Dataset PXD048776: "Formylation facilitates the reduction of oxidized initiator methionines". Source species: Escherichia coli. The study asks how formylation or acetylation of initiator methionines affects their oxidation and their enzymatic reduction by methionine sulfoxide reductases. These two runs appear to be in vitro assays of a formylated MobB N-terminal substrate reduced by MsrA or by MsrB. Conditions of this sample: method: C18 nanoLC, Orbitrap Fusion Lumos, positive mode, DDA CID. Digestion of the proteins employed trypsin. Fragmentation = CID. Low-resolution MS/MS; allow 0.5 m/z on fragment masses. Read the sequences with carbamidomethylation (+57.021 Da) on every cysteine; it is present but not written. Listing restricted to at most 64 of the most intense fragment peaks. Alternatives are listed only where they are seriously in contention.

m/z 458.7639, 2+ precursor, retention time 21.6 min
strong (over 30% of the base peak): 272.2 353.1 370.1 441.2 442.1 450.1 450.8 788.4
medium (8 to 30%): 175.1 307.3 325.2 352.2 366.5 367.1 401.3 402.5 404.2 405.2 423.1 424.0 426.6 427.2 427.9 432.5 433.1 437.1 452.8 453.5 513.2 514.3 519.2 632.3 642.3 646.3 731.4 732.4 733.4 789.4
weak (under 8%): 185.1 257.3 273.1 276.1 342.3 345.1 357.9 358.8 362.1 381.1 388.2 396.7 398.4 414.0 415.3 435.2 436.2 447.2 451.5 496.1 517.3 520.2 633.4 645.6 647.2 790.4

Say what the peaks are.
y1 = 175.1; y2 = 276.1; y3 = 404.2; y4 = 519.2; y5 = 632.3; y6 = 731.4; y7 = 788.4; b4 = 398.4; b5 = 513.2; p-H2O++ = 450.1; y3 isotope = 405.2; y4 isotope = 520.2; y5 isotope = 633.4; y7 isotope = 789.4

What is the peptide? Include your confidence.
KGVLDQTR (firm, 99%)